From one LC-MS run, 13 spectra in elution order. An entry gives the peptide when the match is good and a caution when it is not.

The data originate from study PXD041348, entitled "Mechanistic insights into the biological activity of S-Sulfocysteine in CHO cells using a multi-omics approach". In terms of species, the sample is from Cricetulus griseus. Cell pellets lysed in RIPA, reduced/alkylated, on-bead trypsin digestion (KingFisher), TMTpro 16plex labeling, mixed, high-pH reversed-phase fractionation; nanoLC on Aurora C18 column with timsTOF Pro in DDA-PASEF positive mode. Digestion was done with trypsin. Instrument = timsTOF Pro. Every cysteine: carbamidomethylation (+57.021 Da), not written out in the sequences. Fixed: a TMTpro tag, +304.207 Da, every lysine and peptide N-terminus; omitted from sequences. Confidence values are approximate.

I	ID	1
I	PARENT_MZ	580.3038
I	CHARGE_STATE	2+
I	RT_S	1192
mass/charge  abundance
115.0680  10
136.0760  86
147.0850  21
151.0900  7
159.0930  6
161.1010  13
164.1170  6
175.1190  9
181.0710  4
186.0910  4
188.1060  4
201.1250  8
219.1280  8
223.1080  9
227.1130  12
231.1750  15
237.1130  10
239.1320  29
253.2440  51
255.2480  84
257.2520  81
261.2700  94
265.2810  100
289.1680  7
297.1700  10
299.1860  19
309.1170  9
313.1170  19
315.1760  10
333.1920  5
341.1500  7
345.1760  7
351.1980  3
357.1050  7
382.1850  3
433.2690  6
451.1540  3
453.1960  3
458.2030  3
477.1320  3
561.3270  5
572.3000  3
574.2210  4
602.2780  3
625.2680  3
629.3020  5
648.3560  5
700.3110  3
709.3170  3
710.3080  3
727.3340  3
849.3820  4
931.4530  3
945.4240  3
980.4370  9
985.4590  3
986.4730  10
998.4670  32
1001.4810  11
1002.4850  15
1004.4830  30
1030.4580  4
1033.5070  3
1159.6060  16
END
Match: QQSSSYR, 90%
Matched intensity: 12%
Fragment assignments: imm Y at 136.0760; y1 at 175.1190; b1 at 433.2690; b2 at 561.3270; b3 at 648.3560; y6-NH3 at 710.3080; y6 at 727.3340; y6-H2O at 709.3170

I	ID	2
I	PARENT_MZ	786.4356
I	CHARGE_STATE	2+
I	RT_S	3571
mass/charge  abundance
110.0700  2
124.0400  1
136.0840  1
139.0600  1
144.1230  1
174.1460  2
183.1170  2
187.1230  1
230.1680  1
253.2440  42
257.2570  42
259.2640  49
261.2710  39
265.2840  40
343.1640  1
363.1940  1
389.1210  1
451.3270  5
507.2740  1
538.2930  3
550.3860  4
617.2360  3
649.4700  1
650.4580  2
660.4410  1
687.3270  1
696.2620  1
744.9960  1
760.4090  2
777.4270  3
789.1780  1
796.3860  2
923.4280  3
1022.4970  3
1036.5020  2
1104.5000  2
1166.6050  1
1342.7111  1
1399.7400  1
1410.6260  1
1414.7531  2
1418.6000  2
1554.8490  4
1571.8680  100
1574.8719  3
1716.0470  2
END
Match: TCNNEVVK, 90%
Matched intensity: 6%
Source protein: Mediator of RNA polymerase II transcription subunit 6 (Med6, A0A8C2LDU1)
Fragment assignments: y1 at 451.3270; y2 at 550.3860; b5 at 923.4280; precursor-H2O++ at 777.4270; a2 at 538.2930; b6 at 1022.4970; y3 at 649.4700; y7 at 1166.6050

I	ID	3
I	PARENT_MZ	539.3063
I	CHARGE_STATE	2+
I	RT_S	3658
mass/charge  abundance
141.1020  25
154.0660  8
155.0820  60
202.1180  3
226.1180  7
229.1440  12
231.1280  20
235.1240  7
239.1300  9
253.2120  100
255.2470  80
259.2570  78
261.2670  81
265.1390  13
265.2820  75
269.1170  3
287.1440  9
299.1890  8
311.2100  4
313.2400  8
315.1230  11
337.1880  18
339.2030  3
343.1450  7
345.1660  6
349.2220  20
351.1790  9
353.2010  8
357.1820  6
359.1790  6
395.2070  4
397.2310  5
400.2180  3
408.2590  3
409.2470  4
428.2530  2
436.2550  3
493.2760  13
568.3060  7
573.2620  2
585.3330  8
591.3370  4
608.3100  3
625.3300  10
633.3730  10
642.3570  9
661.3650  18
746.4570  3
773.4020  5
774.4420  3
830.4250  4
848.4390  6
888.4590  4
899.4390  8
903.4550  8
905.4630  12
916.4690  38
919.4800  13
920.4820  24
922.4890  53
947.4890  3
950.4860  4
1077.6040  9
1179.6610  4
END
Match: MGPAIER, 75%; MGPALER, 15%
Leucine and isoleucine cannot be told apart here.
Fragment assignments, taking the likeliest candidate: b4 at 661.3650; b2 at 493.2760; a4 at 633.3730; y6-NH3 at 625.3300; y6 at 642.3570; precursor at 1077.6040; y5 at 585.3330; y5-NH3 at 568.3060; y3-NH3 at 400.2180; b5 at 774.4420; a1 at 408.2590; b1 at 436.2550; a5 at 746.4570

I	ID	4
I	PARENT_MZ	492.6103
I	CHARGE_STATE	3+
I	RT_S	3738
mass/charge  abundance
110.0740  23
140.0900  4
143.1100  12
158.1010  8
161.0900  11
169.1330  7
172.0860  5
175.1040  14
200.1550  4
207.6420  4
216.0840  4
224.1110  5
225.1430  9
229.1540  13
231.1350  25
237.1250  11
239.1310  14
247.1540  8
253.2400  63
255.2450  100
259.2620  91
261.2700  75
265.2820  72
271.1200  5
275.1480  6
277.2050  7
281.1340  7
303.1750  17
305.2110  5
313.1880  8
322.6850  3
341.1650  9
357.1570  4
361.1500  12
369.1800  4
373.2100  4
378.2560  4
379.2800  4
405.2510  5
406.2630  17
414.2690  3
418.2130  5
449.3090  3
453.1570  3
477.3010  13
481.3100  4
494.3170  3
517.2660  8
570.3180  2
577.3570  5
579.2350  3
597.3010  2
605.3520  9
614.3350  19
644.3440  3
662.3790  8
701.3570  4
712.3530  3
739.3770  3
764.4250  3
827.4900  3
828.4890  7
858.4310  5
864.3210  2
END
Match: TAQGLSPVDQR, 90%
Matched intensity: 13%
Fragment assignments: y5 at 614.3350; b1 at 406.2630; y2 at 303.1750; b2 at 477.3010; b3 at 605.3520; y4 at 517.2660; b4 at 662.3790; a3 at 577.3570; y6 at 701.3570; a2 at 449.3090; y5-NH3 at 597.3010

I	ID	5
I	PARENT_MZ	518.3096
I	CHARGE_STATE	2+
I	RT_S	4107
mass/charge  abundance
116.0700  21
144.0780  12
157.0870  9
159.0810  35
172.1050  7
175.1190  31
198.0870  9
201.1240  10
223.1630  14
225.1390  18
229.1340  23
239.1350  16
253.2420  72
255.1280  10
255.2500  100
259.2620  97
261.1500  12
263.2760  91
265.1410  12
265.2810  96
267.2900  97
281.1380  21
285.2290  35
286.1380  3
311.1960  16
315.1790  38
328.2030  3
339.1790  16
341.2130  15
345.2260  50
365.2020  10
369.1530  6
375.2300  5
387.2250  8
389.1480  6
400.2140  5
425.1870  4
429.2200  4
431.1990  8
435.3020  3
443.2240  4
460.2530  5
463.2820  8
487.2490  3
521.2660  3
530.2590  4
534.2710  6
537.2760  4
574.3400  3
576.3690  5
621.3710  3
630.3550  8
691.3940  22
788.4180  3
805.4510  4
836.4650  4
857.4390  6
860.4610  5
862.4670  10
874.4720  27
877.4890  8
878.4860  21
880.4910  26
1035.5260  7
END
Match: TGLDIGR, 90%
Matched intensity: 11%
Source protein: Mitochondrial transcription rescue factor 1 (Mtres1, G3GXJ2)
Fragment assignments: y3 at 345.2260; y1 at 175.1190; b4 at 691.3940; y6 at 630.3550; b2 at 463.2820; b3 at 576.3690; y4 at 460.2530; y4-NH3 at 443.2240; y3-NH3 at 328.2030

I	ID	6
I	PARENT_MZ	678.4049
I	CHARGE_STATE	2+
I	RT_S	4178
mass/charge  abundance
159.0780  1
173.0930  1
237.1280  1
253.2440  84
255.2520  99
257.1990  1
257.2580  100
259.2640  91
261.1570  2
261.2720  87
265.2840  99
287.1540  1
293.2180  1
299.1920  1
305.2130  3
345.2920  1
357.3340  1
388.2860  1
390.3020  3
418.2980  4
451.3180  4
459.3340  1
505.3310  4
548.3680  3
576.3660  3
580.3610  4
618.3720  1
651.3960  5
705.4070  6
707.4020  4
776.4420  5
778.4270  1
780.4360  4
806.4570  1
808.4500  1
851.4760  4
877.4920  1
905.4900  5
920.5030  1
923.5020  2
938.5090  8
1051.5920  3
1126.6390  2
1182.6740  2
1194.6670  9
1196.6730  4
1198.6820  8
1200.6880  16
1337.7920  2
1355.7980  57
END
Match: LSAEAEK, 90%
Matched intensity: 16%
Fragment assignments: precursor at 1355.7980; y6 at 938.5090; b4 at 705.4070; b5 at 776.4420; y3 at 651.3960; b6 at 905.4900; y4 at 780.4360; b1 at 418.2980; b2 at 505.3310; y5 at 851.4760; y1 at 451.3180; y2 at 580.3610; intact tag at 305.2130; a3 at 548.3680; a1 at 390.3020; b3 at 576.3660; a6 at 877.4920; y6-H2O at 920.5030

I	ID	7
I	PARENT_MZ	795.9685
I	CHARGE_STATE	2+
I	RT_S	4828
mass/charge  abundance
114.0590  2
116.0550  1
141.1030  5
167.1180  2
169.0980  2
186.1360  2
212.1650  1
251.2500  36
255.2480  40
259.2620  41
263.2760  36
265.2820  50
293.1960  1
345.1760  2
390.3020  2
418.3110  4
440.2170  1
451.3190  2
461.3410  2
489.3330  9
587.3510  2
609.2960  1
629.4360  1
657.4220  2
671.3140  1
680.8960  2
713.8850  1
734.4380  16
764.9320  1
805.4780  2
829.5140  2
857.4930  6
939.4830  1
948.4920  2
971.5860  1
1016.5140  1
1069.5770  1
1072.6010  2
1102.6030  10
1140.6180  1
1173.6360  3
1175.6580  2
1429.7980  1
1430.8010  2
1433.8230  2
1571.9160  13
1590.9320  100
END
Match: IAPAEAPDAK, 90%
Matched intensity: 37%
Fragment assignments: precursor at 1590.9320; y4 at 734.4380; y8 at 1102.6030; b2 at 489.3330; b6 at 857.4930; y9 at 1173.6360; a2 at 461.3410; y1 at 451.3190; a1 at 390.3020; y5 at 805.4780; b4 at 657.4220; b9 at 1140.6180; b8 at 1069.5770

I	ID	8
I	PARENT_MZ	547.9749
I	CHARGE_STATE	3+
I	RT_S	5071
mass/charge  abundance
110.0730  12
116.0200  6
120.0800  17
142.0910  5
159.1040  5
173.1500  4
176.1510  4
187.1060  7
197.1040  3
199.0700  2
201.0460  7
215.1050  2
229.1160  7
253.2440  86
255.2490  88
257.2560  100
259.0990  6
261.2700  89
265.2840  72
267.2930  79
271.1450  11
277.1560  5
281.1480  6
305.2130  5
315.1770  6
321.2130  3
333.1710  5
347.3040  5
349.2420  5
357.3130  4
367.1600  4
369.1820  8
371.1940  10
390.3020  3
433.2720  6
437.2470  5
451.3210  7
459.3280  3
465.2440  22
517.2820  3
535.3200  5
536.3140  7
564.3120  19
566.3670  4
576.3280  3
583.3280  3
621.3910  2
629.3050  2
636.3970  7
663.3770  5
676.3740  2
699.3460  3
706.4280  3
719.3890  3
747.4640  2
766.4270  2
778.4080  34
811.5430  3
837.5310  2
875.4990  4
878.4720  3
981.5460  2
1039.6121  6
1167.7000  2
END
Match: CVVDVEANK, 90%
Matched intensity: 13%
Fragment assignments: b4 at 778.4080; b1 at 465.2440; b2 at 564.3120; a2 at 536.3140; y3 at 636.3970; y1 at 451.3210; a1 at 437.2470; intact tag at 305.2130; b3 at 663.3770

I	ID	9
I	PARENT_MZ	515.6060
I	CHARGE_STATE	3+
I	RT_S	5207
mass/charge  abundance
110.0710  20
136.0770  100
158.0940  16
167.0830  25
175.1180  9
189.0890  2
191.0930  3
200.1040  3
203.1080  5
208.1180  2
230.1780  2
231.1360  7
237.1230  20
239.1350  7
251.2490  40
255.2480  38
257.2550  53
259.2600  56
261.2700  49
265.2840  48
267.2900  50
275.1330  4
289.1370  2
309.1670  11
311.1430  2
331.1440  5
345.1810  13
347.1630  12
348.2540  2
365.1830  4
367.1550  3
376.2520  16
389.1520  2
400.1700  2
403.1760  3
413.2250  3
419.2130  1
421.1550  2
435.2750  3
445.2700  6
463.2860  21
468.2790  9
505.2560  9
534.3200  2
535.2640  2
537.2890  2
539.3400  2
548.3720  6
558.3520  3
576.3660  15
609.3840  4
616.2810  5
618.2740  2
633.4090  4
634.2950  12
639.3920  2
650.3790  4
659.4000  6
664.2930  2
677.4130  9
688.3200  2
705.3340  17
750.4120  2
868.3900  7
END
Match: ASLTYAEAQMR, 99%
Matched intensity: 33%
Fragment assignments: imm Y at 136.0770; b2 at 463.2860; y6 at 705.3340; b1 at 376.2520; y1-NH3 at 158.0940; b3 at 576.3660; y5 at 634.2950; b4 at 677.4130; y4 at 505.2560; y1 at 175.1180; y7 at 868.3900; a3 at 548.3720; b4-H2O at 659.4000; b2-H2O at 445.2700; internal AQM at 331.1440; y5-H2O at 616.2810; b3-H2O at 558.3520; a1 at 348.2540; y2-NH3 at 289.1370

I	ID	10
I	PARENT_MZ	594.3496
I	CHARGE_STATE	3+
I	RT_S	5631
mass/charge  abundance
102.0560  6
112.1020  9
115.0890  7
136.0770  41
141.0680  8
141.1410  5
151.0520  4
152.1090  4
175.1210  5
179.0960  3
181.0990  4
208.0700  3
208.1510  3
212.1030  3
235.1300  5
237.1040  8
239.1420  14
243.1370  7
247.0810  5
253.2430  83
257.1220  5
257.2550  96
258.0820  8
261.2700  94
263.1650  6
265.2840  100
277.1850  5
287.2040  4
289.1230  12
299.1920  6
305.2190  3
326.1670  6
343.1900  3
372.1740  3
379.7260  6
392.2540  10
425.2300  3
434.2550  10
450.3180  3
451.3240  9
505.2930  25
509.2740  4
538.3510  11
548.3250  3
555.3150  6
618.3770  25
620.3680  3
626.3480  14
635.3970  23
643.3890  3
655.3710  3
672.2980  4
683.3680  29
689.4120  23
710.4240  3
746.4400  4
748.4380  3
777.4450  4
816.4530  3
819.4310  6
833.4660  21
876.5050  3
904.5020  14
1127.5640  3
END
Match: EALASGALEPSK, 99%
Matched intensity: 19%
Fragment assignments: b2 at 505.2930; b3 at 618.3770; b4 at 689.4120; y3 at 635.3970; b6 at 833.4660; b7 at 904.5020; y2 at 538.3510; b1 at 434.2550; imm E at 102.0560; y4-H2O at 746.4400; a7 at 876.5050

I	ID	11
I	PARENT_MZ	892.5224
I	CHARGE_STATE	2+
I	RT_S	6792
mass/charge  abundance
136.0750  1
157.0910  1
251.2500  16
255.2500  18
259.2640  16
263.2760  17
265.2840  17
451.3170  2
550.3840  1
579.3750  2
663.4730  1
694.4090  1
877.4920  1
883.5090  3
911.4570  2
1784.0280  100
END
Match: SLGLSDEDIVK, 90%
Matched intensity: 54%
Fragment assignments: precursor at 1784.0280; precursor-H2O++ at 883.5090; y1 at 451.3170; y2 at 550.3840; b6 at 877.4920; y3 at 663.4730

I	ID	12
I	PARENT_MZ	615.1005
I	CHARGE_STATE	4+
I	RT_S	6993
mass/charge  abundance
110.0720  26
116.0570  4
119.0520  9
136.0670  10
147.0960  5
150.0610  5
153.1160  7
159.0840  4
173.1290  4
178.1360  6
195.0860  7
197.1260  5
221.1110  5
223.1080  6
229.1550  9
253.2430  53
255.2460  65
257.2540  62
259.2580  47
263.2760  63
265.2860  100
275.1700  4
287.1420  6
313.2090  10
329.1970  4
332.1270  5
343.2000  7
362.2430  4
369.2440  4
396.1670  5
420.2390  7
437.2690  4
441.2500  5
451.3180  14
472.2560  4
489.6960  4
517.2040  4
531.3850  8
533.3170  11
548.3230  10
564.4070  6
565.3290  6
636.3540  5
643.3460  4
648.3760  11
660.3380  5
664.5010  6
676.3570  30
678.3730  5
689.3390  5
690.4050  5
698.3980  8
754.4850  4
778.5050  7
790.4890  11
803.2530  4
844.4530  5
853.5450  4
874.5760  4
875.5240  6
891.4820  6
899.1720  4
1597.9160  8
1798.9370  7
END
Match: DQQLAALQQEHLDVIK, 90%
Matched intensity: 16%
Fragment assignments: b3 at 676.3570; imm H at 110.0720; y1 at 451.3180; y11+++ at 533.3170; a3 at 648.3760; y9-H2O++ at 698.3980; y11 at 1597.9160; y4 at 778.5050; b1 at 420.2390; y2 at 564.4070

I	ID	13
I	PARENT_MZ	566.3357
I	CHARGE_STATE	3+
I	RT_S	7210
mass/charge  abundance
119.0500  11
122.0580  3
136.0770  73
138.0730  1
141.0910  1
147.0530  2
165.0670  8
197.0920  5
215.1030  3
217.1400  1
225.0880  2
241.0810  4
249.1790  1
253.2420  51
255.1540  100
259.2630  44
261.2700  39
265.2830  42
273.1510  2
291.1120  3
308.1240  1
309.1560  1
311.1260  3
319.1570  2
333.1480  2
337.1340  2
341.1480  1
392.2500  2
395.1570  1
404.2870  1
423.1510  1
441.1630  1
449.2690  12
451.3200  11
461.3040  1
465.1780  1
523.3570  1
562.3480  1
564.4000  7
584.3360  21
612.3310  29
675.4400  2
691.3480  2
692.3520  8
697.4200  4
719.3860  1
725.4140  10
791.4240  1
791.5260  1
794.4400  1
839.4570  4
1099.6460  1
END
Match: VGTLEEELAK, 90%
Matched intensity: 3%
Fragment assignments: y1 at 451.3200; b4 at 675.4400; b1 at 404.2870; b3 at 562.3480; b2 at 461.3040